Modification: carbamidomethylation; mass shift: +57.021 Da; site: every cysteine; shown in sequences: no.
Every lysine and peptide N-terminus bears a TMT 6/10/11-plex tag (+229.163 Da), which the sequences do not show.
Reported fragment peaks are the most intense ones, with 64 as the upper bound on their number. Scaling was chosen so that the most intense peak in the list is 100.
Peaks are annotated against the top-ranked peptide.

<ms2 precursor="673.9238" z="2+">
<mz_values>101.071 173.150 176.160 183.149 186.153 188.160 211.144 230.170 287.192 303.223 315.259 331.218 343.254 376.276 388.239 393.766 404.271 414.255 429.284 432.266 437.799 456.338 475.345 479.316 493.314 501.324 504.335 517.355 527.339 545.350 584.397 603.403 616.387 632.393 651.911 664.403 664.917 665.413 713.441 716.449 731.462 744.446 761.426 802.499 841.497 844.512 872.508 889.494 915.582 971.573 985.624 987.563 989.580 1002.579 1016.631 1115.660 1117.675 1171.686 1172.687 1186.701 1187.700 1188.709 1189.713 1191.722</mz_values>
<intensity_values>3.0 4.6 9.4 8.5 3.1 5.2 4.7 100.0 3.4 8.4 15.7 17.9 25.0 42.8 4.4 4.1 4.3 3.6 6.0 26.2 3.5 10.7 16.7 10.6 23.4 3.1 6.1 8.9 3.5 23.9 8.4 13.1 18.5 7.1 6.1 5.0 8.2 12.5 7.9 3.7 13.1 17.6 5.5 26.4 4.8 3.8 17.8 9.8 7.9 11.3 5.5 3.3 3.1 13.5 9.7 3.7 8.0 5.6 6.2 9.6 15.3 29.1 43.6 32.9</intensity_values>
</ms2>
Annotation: 376.276 = y1 +K | 475.345 = y2 +V | 603.403 = y3 +Q | 731.462 = y4 +Q | 802.499 = y5 +A | 915.582 = y6 +I | 1016.631 = y7 +T | 331.218 = b1 +T | 432.266 = b2 +T | 545.350 = b3 +I | 616.387 = b4 +A | 744.446 = b5 +Q | 872.508 = b6 +Q | 971.573 = b7 +V | 414.255 = b2-H2O | 527.339 = b3-H2O | 303.223 = a1 | 404.271 = a2 | 517.355 = a3 | 716.449 = a5 | 844.512 = a6 | 664.917 = precursor-H2O^2 | 665.413 = precursor-NH3^2 | 101.071 = imm Q | 230.170 = intact tag
ID: TTIAQQVK [near certain]
Modified residues: only the fixed ones; Elemental formula: C54[13C]8H109N13[15N]2O17; Error: -0.3 ppm; Explained intensity: 52%; Bonds covered: 7 of 7; Protein's organism: Rattus norvegicus; Observed mass: 1345.833 Da

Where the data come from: Origin (species): Rattus norvegicus. RIPA lysis, TCEP reduction, iodoacetamide alkylation, methanol/chloroform precipitation, trypsin/LysC digestion, TMT10plex labelling and pooling, TiO2 phosphopeptide enrichment; nano RP-LC MS/MS on an LTQ Orbitrap Elite with C18 PepMap columns. Conditions of this sample: strain: INS-1E; material: cell lysate; medium: Krebs-Ringer bicarbonate HEPES buffer; multiplexed conditions: high glucose 16.7 mM and low glucose 2.5 mM at 5, 30 and 60 min. The digest was prepared with trypsin. The peptides were measured on LTQ Orbitrap Elite.